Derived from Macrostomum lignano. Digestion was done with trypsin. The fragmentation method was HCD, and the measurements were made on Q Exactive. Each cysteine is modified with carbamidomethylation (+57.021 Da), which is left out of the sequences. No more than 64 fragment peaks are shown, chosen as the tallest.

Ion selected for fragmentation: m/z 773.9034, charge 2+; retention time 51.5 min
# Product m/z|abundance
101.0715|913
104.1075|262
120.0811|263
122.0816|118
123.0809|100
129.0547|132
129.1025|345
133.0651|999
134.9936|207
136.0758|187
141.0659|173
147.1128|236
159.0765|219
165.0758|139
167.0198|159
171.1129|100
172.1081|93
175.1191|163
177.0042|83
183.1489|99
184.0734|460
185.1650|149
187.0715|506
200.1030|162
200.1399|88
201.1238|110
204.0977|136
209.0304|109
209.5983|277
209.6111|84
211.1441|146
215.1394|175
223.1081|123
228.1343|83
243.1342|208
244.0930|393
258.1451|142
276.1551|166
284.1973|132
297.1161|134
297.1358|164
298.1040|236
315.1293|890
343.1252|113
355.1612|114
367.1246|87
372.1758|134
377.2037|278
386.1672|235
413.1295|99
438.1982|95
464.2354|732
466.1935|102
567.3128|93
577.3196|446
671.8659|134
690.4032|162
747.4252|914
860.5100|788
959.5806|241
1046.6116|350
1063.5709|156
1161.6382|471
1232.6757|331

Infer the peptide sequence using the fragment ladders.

The precursor ion at m/z 773.9034 carries charge 2+, so its neutral mass is 1545.792 Da.

y ladder, read from the C-terminal end, beginning with water plus a proton (19.018):
y1 147.1128: +128.0950 = K
y2 276.1551: +129.0423 = E
y3 377.2037: +101.0486 = T
y4 464.2354: +87.0317 = S
y5 577.3196: +113.0842 = L/I
y6 690.4032: +113.0836 = L/I
y7 747.4252: +57.0220 = G
y8 860.5100: +113.0848 = L/I
y9 959.5806: +99.0706 = V
y10 1046.6116: +87.0310 = S
y11 1161.6382: +115.0266 = D
y12 1232.6757: +71.0375 = A
The gap from the last y ion to the whole peptide (MH+) is 314.12, which corresponds to tentatively Q + W, order unknown

b ladder from the N-terminus, baseline proton = 1.007:
b 187.0715: +186.0642 = tentatively W, or A + D, or E + G, order unknown
b 315.1293: +128.0578 = Q
b 386.1672: +71.0379 = A

These singly charged ions give only part of the sequence: <gap 186.0642>QADSVLGLLSTEK. Mass does not tell L from I, so L stands for either.

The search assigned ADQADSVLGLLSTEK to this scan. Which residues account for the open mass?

- AD: calculated 186.064, observed 186.0642
Total: 1545.789 Da calculated, 1545.792 Da from the precursor.

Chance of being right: 0.99
Peak labels: Q immonium at 101.0715; y1-H2O+ at 129.1025; y1+ at 147.1128; a2+ at 159.0765; int LG at 171.1129; int QA-CO at 172.1081; b2+ at 187.0715; int QA at 200.1030; int LS at 201.1238; int DQ at 244.0930; y2-H2O+ at 258.1451; y2+ at 276.1551; int LGL at 284.1973; b3-H2O+ at 297.1161; b3-NH3+ at 298.1040; b3+ at 315.1293; y3+ at 377.2037; b4+ at 386.1672; y4+ at 464.2354; y5+ at 577.3196; y13-H2O++ at 671.8659; y6+ at 690.4032; y7+ at 747.4252; y8+ at 860.5100; y9+ at 959.5806; y10+ at 1046.6116; y11+ at 1161.6382; y12+ at 1232.6757